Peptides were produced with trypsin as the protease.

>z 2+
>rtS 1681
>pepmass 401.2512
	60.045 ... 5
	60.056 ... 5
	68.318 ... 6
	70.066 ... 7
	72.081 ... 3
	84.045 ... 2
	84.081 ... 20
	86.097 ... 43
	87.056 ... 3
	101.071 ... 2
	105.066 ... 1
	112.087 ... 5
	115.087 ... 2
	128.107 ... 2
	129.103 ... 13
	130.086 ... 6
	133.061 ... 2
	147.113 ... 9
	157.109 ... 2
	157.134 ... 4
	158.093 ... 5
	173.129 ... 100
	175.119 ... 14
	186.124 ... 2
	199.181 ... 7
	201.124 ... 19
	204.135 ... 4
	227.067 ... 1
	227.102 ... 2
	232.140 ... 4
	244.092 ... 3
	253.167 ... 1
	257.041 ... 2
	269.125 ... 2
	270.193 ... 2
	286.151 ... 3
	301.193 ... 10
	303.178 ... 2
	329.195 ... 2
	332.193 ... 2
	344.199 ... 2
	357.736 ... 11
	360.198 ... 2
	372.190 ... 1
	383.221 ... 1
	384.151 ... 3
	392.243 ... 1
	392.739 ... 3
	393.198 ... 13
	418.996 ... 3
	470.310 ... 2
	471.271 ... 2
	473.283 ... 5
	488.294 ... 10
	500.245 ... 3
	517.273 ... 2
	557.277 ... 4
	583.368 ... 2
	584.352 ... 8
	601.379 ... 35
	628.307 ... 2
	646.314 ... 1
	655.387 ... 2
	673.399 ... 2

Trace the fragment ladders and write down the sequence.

Converting the precursor at m/z 401.2512 (2+) to neutral mass gives 800.488 Da.

y ions: C-terminus first, starting mass water plus a proton (19.018):
y1 147.113: +128.095 = K
y2 204.135: +57.022 = G
y3 332.193: +128.058 = Q
y4 488.294: +156.101 = R
y5 601.379: +113.085 = L/I
Gap from the last y ion to MH+: 200.12 = a gap (could be L/I + S, or T + V, in either order)

Here is the b series, read from the N-terminus and starting from a proton (1.007):
b2 201.124: +200.117 = a gap (could be L/I + S, or T + V, in either order)
b4 470.310: +269.186 = a gap (could be L/I + R, in either order)
b6 655.387: +185.077 = a gap (could be A + N, or G + Q, in either order)
From the final b ion to the whole peptide (MH+ minus water): 128.10 = K

Partial sequence: [200.117]LRQGK. L stands for leucine or isoleucine, which have the same mass.

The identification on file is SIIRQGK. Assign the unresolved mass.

200.117 = SI (calculated 200.116)
Total: 800.487 Da calculated, 800.488 Da from the precursor.

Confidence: near certain, 99%
Labelled peaks: a1+ = 60.045, Q-NH3 immonium = 84.045, K-NH3 immonium = 84.081, L/I immonium = 86.097, Q immonium = 101.071, R-NH3 immonium = 112.087, y1-H2O+ = 129.103, y1-NH3+ = 130.086, y1+ = 147.113, a2+ = 173.129, y2-H2O+ = 186.124, b2+ = 201.124, y2+ = 204.135, internal IR = 270.193, y5++ = 301.193, y3+ = 332.193, y6++ = 357.736, precursor-H2O++ = 392.243, precursor-NH3++ = 392.739, b4+ = 470.310, y4-NH3+ = 471.271, y4+ = 488.294, y5-NH3+ = 584.352, y5+ = 601.379, b6+ = 655.387